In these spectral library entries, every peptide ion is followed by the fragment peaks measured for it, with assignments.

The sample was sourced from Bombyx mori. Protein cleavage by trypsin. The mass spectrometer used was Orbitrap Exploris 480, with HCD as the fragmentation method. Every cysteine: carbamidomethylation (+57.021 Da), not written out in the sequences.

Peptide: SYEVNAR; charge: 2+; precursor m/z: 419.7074
Mz=98.060 rel=406
Mz=104.053 rel=159
Mz=110.071 rel=122
Mz=112.087 rel=192 ann=immonium R-NH3
Mz=115.087 rel=111
Mz=116.070 rel=100
Mz=120.081 rel=174
Mz=124.039 rel=77
Mz=129.102 rel=179
Mz=130.086 rel=92
Mz=136.076 rel=286 ann=immonium Y
Mz=144.081 rel=85
Mz=147.113 rel=157
Mz=157.134 rel=109
Mz=158.093 rel=419 ann=y(1)-NH3
Mz=159.113 rel=187
Mz=162.059 rel=100
Mz=175.119 rel=905 ann=y(1)
Mz=178.086 rel=74
Mz=190.053 rel=674
Mz=204.134 rel=71
Mz=207.113 rel=90
Mz=223.108 rel=1000 ann=a(2)
Mz=235.108 rel=464
Mz=251.102 rel=110 ann=b(2)
Mz=272.136 rel=189
Mz=273.120 rel=109
Mz=289.162 rel=183
Mz=322.187 rel=489
Mz=343.167 rel=71 ann=y(3)-NH3
Mz=360.202 rel=143 ann=y(3)
Mz=376.198 rel=132
Mz=388.173 rel=70
Mz=402.173 rel=100
Mz=403.173 rel=133
Mz=459.268 rel=260 ann=y(4)
Mz=519.252 rel=278
Mz=570.300 rel=84 ann=y(5)-H2O
Mz=588.311 rel=669 ann=y(5)
Mz=650.293 rel=712
Confidence: 98%

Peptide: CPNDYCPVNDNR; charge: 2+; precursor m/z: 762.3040
Mz=175.120 rel=185 ann=y(1)
Mz=212.104 rel=71 ann=PN internal
Mz=213.070 rel=101
Mz=230.074 rel=56
Mz=230.098 rel=58 ann=a(2)
Mz=241.065 rel=116
Mz=257.108 rel=86
Mz=258.091 rel=144 ann=b(2)
Mz=272.135 rel=66 ann=y(2)-NH3
Mz=289.162 rel=603 ann=y(2)
Mz=315.205 rel=77
Mz=327.130 rel=151 ann=PND internal
Mz=355.107 rel=84 ann=b(3)-NH3
Mz=372.135 rel=110 ann=b(3)
Mz=404.189 rel=68 ann=y(3)
Mz=435.133 rel=74
Mz=469.149 rel=73 ann=b(4)-H2O
Mz=470.133 rel=164 ann=b(4)-NH3
Mz=470.208 rel=73
Mz=487.157 rel=216 ann=b(4)
Mz=490.198 rel=76 ann=PNDY internal
Mz=501.208 rel=73 ann=y(4)-NH3
Mz=518.238 rel=130 ann=y(4)
Mz=605.205 rel=75
Mz=617.303 rel=74 ann=y(5)
Mz=622.229 rel=101 ann=a(5)
Mz=625.333 rel=69
Mz=650.229 rel=107 ann=b(5)
Mz=682.283 rel=61 ann=y(11) 2+
Mz=697.328 rel=76 ann=y(6)-NH3
Mz=698.353 rel=59
Mz=714.355 rel=1000 ann=y(6)
Mz=718.381 rel=231
Mz=744.355 rel=232
Mz=745.333 rel=57
Mz=753.298 rel=95 ann=precursor-H2O 2+
Mz=874.385 rel=560 ann=y(7)
Mz=1037.448 rel=369 ann=y(8)
Mz=1152.470 rel=313 ann=y(9)
Mz=1266.516 rel=287 ann=y(10)
Confidence: 99%

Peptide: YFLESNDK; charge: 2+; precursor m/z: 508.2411
Mz=107.049 rel=56
Mz=119.049 rel=63
Mz=120.081 rel=221 ann=immonium F
Mz=129.102 rel=103 ann=y(1)-H2O
Mz=130.065 rel=35
Mz=130.086 rel=66 ann=y(1)-NH3
Mz=136.076 rel=1000 ann=immonium Y
Mz=142.061 rel=58
Mz=147.044 rel=124
Mz=147.113 rel=84 ann=y(1)
Mz=159.092 rel=125
Mz=167.053 rel=44
Mz=169.076 rel=41
Mz=175.120 rel=56
Mz=201.124 rel=36
Mz=215.139 rel=36 ann=LE-CO internal
Mz=239.082 rel=32
Mz=243.135 rel=30 ann=LE internal
Mz=256.108 rel=73
Mz=261.158 rel=29 ann=FL internal
Mz=262.140 rel=46 ann=y(2)
Mz=273.135 rel=245
Mz=274.188 rel=217
Mz=283.145 rel=294 ann=a(2)
Mz=284.103 rel=27
Mz=299.139 rel=29
Mz=311.138 rel=58 ann=b(2)
Mz=376.182 rel=34 ann=y(3)
Mz=443.176 rel=30
Mz=463.215 rel=131 ann=y(4)
Mz=490.262 rel=36
Mz=574.247 rel=40 ann=y(5)-H2O
Mz=582.338 rel=41
Mz=592.259 rel=88 ann=y(5)
Mz=619.306 rel=38
Mz=657.354 rel=28
Mz=688.338 rel=31
Mz=705.344 rel=196 ann=y(6)
Mz=716.358 rel=363
Mz=852.411 rel=79 ann=y(7)
Confidence: 99%